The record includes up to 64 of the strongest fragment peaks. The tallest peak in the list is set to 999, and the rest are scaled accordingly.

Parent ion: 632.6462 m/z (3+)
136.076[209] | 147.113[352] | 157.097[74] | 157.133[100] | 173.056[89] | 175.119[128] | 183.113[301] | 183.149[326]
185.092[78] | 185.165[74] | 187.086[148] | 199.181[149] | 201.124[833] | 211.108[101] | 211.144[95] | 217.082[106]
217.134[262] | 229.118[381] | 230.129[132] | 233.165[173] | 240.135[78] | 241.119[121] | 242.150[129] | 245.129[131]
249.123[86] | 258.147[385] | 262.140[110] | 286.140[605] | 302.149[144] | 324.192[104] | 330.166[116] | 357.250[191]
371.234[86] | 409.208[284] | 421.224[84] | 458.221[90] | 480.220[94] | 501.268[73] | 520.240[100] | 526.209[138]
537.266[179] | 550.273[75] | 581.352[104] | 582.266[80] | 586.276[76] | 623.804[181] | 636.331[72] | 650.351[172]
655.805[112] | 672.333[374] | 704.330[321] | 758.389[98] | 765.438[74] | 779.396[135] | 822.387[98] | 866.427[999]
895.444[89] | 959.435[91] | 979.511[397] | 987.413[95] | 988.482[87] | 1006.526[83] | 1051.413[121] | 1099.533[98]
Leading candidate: EVLFPFGFHC[+57.0215]TGM[+15.9949]PIK
Confidence in the match: secure, 99%
Modified residues: carbamidomethylation on C10 and oxidation on M13 | Formula: C89H130N20O22S2 | Calculated mass: 1894.9110 Da | Precursor mass error: +3.0 ppm | Bonds covered: 8 of 15 | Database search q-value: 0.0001 | Source protein: Leucine--tRNA ligase (lars-1, Q09996) | Protein positions: 80-95 | Taxon: Caenorhabditis elegans | Measured neutral mass: 1894.917 Da | Residues the ladder does not order: E1-V2, L3-F4, G7-F8, C10-M13, P14-I15
Fragment matches:
- y1, 147.113
- a2, 201.124
- b2-H2O, 211.108
- b2, 229.118
- PFG internal, 302.149
- b3-H2O, 324.192
- y3, 357.250
- y8 2+, 480.220
- y10-CH4SO 2+, 550.273
- y10 2+, 582.266
- PFGFH internal, 586.276
- y11-CH4SO 2+, 623.804
- y11 2+, 655.805
- y12-CH4SO 2+, 672.333
- y12 2+, 704.330
- y7-CH4SO, 758.389
- y7, 822.387
- y8-CH4SO, 895.444
- y8, 959.435
- y10-CH4SO, 1099.533

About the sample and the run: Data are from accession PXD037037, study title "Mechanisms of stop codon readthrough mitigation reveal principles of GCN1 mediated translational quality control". Organisms in this study: Caenorhabditis elegans and Homo sapiens. Digest: trypsin. The instrument was Q Exactive HF, and the fragmentation method was HCD.